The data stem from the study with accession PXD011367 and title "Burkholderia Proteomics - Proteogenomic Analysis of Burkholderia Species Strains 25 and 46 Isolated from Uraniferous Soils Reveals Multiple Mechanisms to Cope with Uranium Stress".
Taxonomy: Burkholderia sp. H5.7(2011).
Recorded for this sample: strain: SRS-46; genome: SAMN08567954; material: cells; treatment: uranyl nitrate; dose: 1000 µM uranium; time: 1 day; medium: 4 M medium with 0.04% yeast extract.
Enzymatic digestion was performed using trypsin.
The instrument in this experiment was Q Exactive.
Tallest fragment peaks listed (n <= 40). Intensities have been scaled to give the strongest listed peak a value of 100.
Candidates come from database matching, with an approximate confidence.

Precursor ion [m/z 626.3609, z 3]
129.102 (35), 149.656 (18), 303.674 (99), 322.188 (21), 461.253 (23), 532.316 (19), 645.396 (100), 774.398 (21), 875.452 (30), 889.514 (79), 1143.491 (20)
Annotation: y3 461.253, y6 774.398, y7 875.452, b3 322.188, b5 532.316, b6 645.396, b8 889.514, y1-H2O 129.102
Proposed peptide: LAHPIIPFITEALWQK
Estimated probability: 90%
Could also be: none in contention
Modified residues: none | Monoisotopic mass: 1876.0611 Da | Mass error: -0.1 ppm | Intensity explained: 71% | Bond coverage: 7 of 15 | Order taken from the database: L1-H3, P4-I5, P7-F8, E11-L13, W14-K16